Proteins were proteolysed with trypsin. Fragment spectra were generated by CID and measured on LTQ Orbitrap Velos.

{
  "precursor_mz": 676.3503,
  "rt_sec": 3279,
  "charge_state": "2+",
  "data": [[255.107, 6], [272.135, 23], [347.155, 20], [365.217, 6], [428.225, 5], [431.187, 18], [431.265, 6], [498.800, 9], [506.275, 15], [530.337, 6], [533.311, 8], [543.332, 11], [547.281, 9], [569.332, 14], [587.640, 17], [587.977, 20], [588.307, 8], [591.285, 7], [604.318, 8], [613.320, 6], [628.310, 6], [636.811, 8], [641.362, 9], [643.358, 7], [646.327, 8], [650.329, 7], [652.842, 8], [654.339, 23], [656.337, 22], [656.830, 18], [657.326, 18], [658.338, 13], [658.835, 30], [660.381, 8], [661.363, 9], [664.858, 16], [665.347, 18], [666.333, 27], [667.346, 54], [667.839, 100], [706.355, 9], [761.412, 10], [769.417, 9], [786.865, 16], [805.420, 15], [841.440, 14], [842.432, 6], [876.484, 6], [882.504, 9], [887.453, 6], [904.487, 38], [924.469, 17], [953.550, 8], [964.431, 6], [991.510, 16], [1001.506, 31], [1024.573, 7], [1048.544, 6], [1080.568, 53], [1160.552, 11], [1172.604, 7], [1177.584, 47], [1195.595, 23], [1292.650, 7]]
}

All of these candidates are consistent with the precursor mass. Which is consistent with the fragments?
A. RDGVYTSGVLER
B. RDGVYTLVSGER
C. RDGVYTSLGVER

Option B. How many b and y ions does each candidate match? 10 for A, 13 for B and 10 for C.

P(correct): 0.99
Ion assignments: 667.839 (parent-NH3++) | 667.346 (parent-H2O++) | 1080.568 (y(10)) | 1177.584 (b(11)) | 904.487 (b(8)) | 272.135 (b(2)) | 1195.595 (y(11)) | 431.187 (y(4)-NH3) | 924.469 (y(8)) | 991.510 (b(9)) | 805.420 (b(7)) | 1160.552 (b(11)-NH3) | 761.412 (y(7)) | 547.281 (y(5)) | 591.285 (b(5)) | 255.107 (b(2)-NH3) | 887.453 (b(8)-NH3) | 1048.544 (b(10)) | 428.225 (b(4))